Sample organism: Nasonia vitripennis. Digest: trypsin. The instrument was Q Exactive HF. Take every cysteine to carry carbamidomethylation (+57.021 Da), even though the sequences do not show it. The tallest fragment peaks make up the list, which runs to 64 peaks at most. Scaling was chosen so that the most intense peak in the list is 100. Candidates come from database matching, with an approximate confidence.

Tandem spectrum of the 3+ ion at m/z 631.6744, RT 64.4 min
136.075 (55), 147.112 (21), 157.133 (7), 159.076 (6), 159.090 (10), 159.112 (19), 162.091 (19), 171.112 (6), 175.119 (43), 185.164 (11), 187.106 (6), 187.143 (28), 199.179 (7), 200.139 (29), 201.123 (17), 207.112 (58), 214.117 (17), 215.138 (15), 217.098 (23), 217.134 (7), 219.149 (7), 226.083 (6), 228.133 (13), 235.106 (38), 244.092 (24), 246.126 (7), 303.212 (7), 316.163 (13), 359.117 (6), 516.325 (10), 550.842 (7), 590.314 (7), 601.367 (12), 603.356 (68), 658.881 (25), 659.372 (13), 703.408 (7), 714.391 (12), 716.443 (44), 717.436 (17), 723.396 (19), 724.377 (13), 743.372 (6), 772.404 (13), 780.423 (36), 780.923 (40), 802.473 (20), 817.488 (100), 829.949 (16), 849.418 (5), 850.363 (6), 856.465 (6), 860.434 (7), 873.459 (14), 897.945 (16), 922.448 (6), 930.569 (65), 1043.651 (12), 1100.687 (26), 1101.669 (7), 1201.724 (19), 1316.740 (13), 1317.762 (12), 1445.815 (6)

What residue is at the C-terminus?
Arginine (R)

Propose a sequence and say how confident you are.
FSVNEDTGLLTISNVKR, high

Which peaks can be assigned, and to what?
159.076 int TG
159.112 int SV-CO
171.112 int GL
175.119 y1
187.106 int SV
187.143 int LT-CO
201.123 int IS
207.112 a2
214.117 int VN
215.138 int LT
217.098 b2-H2O
226.083 int NE-H2O
235.106 b2
244.092 int NE
303.212 y2
316.163 b3-H2O
359.117 int NED
516.325 y4
550.842 y10(2+)
601.367 y11(2+)
603.356 y5
658.881 y12(2+)
714.391 y13-H2O(2+)
716.443 y6
723.396 y13(2+)
780.423 y14(2+)
780.923 y14(2+) M+1
817.488 y7
829.949 y15(2+)
850.363 b8
873.459 y16(2+)
930.569 y8
1043.651 y9
1100.687 y10
1201.724 y11
1316.740 y12
1445.815 y13